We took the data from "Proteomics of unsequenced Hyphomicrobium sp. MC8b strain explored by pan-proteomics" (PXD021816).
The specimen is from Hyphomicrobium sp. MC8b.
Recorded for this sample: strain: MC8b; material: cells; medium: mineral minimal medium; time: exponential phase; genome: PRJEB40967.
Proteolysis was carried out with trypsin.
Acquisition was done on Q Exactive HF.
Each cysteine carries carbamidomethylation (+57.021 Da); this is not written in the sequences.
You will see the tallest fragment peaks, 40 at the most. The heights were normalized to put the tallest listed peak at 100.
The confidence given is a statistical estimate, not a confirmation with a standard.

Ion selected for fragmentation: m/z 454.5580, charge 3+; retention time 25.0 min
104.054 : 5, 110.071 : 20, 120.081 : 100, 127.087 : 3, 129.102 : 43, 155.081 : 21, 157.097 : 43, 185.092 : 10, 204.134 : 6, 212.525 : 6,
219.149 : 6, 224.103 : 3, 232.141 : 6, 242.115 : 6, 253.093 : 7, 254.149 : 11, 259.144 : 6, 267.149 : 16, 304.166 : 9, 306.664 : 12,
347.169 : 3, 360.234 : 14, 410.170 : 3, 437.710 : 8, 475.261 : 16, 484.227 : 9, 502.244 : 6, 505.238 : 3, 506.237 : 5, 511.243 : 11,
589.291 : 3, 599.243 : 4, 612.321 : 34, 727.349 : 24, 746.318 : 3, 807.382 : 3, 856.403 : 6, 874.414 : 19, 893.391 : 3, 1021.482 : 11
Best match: SPGVFFDHDRGK
Confidence in the match: 99%
Modified residues: none | Molecular formula: C61H88N18O18 | Calculated monoisotopic mass: 1360.6524 Da | Residues the ladder does not order: S1-P2, G11-K12
Peak identities:
imm. H 110.071
imm. F 120.081
internal PG-CO 127.087
y1-H2O 129.102
internal PG 155.081
a2 157.097
b2 185.092
y2 204.134
b3-H2O 224.103
b3 242.115
internal DH 253.093
internal PGV 254.149
internal GVF 304.166
y5²⁺ 306.664
y3 360.234
internal FFD 410.170
y7²⁺ 437.710
y4 475.261
y8-H2O²⁺ 502.244
y8²⁺ 511.243
y10²⁺ 589.291
y5 612.321
y6 727.349
y7-H2O 856.403
y7 874.414
y8 1021.482